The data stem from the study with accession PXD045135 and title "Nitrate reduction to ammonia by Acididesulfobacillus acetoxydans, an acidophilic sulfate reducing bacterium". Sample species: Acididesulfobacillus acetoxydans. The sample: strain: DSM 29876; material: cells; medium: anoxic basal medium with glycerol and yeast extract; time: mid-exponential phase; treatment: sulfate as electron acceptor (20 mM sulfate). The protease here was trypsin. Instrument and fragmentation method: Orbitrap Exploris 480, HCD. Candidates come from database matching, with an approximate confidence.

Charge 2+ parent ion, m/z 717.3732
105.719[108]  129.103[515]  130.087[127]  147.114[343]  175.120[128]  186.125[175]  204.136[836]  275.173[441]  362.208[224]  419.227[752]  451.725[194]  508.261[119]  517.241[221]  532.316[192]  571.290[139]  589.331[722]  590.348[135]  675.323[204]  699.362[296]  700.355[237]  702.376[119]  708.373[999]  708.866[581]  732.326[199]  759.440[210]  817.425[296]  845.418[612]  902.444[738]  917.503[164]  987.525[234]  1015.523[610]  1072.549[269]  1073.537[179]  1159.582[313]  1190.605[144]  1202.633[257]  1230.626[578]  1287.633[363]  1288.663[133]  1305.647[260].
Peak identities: 147.114 -> y1 +K | 204.136 -> y2 +G | 275.173 -> y3 +A | 362.208 -> y4 +S | 419.227 -> y5 +G | 532.316 -> y6 +L | 589.331 -> y7 +G | 759.440 -> y9 +GI | 917.503 -> y11 +SA | 1190.605 -> y14 +GSE | 517.241 -> b5 | 675.323 -> b7 +SA | 732.326 -> b8 +G | 845.418 -> b9 +I | 902.444 -> b10 +G | 451.725 -> b10^2+ | 1015.523 -> b11 +L | 508.261 -> b11^2+ | 1072.549 -> b12 +G | 1159.582 -> b13 +S | 1230.626 -> b14 +A | 1287.633 -> b15 +G | 129.103 -> y1-H2O | 130.087 -> y1-NH3 | 186.125 -> y2-H2O | 571.290 -> b13-H2O^2+ | 817.425 -> a9 | 987.525 -> a11 | 708.373 -> prec-H2O^2+ | 708.866 -> prec-NH3^2+
Proposed sequence: SRGSESAGIGLGSAGK
Confidence: almost certain, 99%
Other possibilities: none
Formula: C57H100N20O23 | Mass error: +3.4 ppm